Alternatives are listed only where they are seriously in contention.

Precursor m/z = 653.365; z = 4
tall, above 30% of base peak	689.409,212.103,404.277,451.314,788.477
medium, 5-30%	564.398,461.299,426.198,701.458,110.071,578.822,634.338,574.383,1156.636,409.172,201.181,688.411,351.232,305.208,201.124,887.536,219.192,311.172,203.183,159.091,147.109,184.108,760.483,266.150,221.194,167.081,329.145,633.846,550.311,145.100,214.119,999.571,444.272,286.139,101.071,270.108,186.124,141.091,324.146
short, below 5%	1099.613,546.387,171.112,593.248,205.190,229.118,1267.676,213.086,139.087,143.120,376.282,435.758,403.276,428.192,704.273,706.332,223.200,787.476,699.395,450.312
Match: [iTRAQ8plex]-VGIDVPNVDIQGPDWHLK[iTRAQ8plex] (secure)
Mods: an iTRAQ 8-plex tag on the N-terminus and an iTRAQ 8-plex tag on K18 | Molecular formula: C105[13C]14H188N30[15N]2O33 | Intensity explained: 81% | Cleavages seen: 13 of 17 | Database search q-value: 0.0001 | Neutral mass: 2609.431 Da | Residues whose order the peaks leave open: P6-N7, V8-D9, I10-Q11, P13-D14
Ion assignments: b(4) 689.409; PN internal 212.103; b(1) 404.277; y(1) 451.314; b(5) 788.477; y(2) 564.398; b(2) 461.299; DVPN internal 426.198; y(3) 701.458; H immonium 110.071; y(7)++ 578.822; y(8)-NH3++ 634.338; b(3) 574.383; y(7) 1156.636; y(3)++ 351.232; tag ion 305.208; ID-CO internal 201.124; y(4) 887.536; VPN internal 311.172; W immonium 159.091; PN-CO internal 184.108; a(5) 760.483; NVD internal 329.145; y(8)-H2O++ 633.846; y(6)++ 550.311; NV internal 214.119; b(7) 999.571; y(4)++ 444.272; GID internal 286.139; Q immonium 101.071; GPD internal 270.108; NV-CO internal 186.124; WH internal 324.146; y(6) 1099.613; a(3) 546.387; GI internal 171.112; ID internal 229.118; y(8)-NH3 1267.676; PD internal 213.086; a(1) 376.282; y(4)-NH3++ 435.758; y(9)++ 699.395

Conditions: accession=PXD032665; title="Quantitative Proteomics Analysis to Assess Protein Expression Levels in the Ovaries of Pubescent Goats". organism=Capra hircus. Sample conditions: strain: Anhui white goat; material: ovary; itraq mix: prepubertal and pubertal ovaries. The proteins had been digested by trypsin. MS used: Q Exactive HF.